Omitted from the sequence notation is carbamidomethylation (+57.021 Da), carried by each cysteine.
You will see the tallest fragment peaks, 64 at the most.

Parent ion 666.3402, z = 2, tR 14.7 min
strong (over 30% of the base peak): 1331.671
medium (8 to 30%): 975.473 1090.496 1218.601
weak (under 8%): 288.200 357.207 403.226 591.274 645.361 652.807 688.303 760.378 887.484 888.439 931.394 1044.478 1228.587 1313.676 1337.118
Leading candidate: IKDSQDELDLR (confident)
Molecular formula: C55H94N16O22; Monoisotopic mass: 1330.6729 Da; Mass error: -5.3 ppm; Protein: Importin N-terminal domain-containing protein (PDIGIT_LOCUS5063, A0A9W4XKM9); Position in protein: 529-539; Observed mass: 1330.666 Da
Assigned peaks:
288.200	y2
357.207	b3
403.226	y3
645.361	y5
760.378	y6
888.439	y7
975.473	y8
1044.478	b9
1090.496	y9
1218.601	y10
1331.671	precursor

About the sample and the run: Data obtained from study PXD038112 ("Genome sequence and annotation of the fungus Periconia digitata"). Sample source (organism): Periconia digitata. Peptides were generated by digestion with trypsin. Source instrument: timsTOF Pro.